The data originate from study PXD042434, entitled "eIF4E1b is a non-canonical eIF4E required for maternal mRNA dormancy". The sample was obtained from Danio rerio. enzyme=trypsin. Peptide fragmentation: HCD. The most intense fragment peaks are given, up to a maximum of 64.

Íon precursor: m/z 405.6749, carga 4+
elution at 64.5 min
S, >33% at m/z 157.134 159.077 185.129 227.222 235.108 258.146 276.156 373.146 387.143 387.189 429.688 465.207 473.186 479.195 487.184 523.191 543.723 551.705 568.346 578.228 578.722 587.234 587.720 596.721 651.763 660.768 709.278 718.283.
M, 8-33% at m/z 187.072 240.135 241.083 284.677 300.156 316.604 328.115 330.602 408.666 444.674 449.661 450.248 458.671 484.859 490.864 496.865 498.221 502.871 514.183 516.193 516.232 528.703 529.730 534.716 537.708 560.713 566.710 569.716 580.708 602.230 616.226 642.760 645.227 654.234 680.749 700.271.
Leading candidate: LADFSSNLAEEEEK with a calcium ion in place of two protons (+37.947 Da); the site is not settled, probability 0.20; IADFSSNLAEEEEK and a calcium ion in place of two protons (+37.947 Da), position not fixed by the fragments, probability 0.20; something else, probability 0.60
Measured neutral mass: 1618.670 Da
Peak annotations for the leading candidate: 157.13 = a2, 185.13 = b2, 258.15 = y2-H2O, 276.16 = y2, 300.16 = b3, 387.19 = y3-H2O, 516.23 = y4-H2O, 534.72 = y9-H2O^2+, 543.72 = y9^2+, 578.23 = y10-H2O^2+, 578.72 = y10-NH3^2+, 587.23 = y10^2+, 651.76 = y11-H2O^2+, 660.77 = y11^2+, 709.28 = y12-H2O^2+, 718.28 = y12^2+